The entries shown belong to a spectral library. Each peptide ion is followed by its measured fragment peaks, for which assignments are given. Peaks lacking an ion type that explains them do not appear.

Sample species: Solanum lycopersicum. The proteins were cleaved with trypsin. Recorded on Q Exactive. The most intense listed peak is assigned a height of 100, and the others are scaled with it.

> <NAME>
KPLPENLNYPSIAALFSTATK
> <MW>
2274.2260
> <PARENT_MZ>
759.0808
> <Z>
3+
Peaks
120.081 ... 63 (imm F), 129.102 ... 57 (y1-18), 136.076 ... 100 (imm Y), 147.113 ... 16 (y1), 167.080 ... 10 (int(PS-18)), 185.092 ... 17 (int(PS)), 199.109 ... 12 (int(PE-28)), 227.104 ... 17 (int(PE))
278.113 ... 13 (int(NY)), 339.241 ... 15 (b3), 420.244 ... 10 (y4), 654.349 ... 52 (y6), 767.430 ... 35 (y7), 792.461 ... 12 (b7), 838.467 ... 41 (y8), 906.508 ... 53 (b8)
909.506 ... 70 (y9), 1069.570 ... 54 (b9), 1109.622 ... 17 (y11), 1206.680 ... 63 (y12), 1236.642 ... 18 (b11-17)
Confidence: 0.99

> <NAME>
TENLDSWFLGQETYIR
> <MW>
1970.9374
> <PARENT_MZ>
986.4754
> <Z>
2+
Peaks
120.081 ... 10 (imm F), 136.076 ... 3 (imm Y), 159.092 ... 4 (imm W), 175.119 ... 23 (y1), 200.139 ... 14 (int(NL-28)), 203.103 ... 13 (a2), 228.134 ... 18 (int(NL)), 231.097 ... 35 (b2)
274.119 ... 3 (int(SW)), 288.204 ... 10 (y2), 327.131 ... 4 (b3-18), 343.162 ... 13 (int(NLD)), 345.141 ... 46 (b3), 430.232 ... 3 (a4), 451.266 ... 9 (y3), 458.224 ... 9 (b4)
552.314 ... 14 (y4), 556.229 ... 4 (b5-17), 573.252 ... 3 (b5), 681.356 ... 13 (y5), 809.415 ... 13 (y6), 846.357 ... 4 (b7), 866.437 ... 100 (y7), 979.519 ... 64 (y8)
1126.589 ... 88 (y9), 1312.668 ... 37 (y10), 1399.698 ... 44 (y11), 1497.692 ... 4 (y12-17), 1514.727 ... 42 (y12), 1627.815 ... 10 (y13)
Confidence: 0.99

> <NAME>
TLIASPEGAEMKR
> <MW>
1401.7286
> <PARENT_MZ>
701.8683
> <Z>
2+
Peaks
157.134 ... 15 (int(IA-28)), 175.119 ... 43 (y1), 185.129 ... 59 (int(IA)), 187.144 ... 59 (a2), 215.139 ... 71 (b2), 328.224 ... 12 (b3), 459.229 ... 16 (y8(2+)), 691.362 ... 17 (y6)
917.448 ... 100 (y8), 1004.479 ... 77 (y9), 1075.526 ... 86 (y10), 1188.599 ... 24 (y11)
Confidence: 0.99

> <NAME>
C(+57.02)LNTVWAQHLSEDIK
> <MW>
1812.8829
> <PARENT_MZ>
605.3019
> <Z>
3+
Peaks
110.072 ... 15 (imm H), 129.103 ... 22 (y1-18), 130.087 ... 15 (y1-17), 133.043 ... 26 (a1), 147.113 ... 31 (y1), 159.091 ... 15 (imm W), 198.088 ... 8 (int(NT-18)), 216.098 ... 19 (int(NT))
246.127 ... 100 (a2), 260.197 ... 36 (y2), 274.122 ... 14 (b2), 386.183 ... 6 (int(WAQ)), 388.166 ... 7 (b3), 591.297 ... 13 (y5), 613.814 ... 6 (y10(2+)), 704.382 ... 11 (y6)
841.441 ... 15 (y7), 969.498 ... 6 (y8), 1040.540 ... 14 (y9), 1226.618 ... 17 (y10)
Confidence: 0.99